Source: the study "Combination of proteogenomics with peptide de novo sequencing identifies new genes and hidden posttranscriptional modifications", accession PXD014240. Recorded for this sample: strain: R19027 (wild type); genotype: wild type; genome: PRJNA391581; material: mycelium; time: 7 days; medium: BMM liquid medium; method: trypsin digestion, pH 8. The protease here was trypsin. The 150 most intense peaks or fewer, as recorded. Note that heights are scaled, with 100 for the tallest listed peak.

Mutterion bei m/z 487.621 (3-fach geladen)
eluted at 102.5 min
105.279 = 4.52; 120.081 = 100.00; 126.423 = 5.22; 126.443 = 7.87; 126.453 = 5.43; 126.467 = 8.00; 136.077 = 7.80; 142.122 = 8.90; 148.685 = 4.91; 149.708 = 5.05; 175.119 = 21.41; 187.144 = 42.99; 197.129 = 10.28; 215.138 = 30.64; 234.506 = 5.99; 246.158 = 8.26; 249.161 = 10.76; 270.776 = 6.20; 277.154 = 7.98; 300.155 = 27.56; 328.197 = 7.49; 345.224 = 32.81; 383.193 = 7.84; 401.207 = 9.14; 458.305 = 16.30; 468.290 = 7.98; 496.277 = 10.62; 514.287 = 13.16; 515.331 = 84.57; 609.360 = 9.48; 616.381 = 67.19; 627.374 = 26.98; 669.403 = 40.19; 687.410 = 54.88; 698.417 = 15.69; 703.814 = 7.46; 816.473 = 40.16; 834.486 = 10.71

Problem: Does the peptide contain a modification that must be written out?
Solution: No reportable modification.

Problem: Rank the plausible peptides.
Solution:
#1 ITLADLFATGIVAR [almost certain, 99%]

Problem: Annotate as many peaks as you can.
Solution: 120.081 is Imm-F | 175.119 is y1 | 187.144 is a2 | 197.129 is b2-H2O | 215.138 is b2 | 246.158 is y2 | 300.155 is int(LAD) | 328.197 is y3-NH3 | 345.224 is y3 | 458.305 is y4 | 496.277 is b5-H2O | 514.287 is b5 | 515.331 is y5 | 609.360 is b6-H2O | 616.381 is y6 | 627.374 is b6 | 669.403 is y7-H2O | 687.410 is y7 | 816.473 is y8-H2O | 834.486 is y8

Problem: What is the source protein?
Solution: Uncharacterized protein (SMACR_02671, A0A8S9A356), residues 155 to 168.

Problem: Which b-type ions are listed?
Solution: b2, b5 and b6.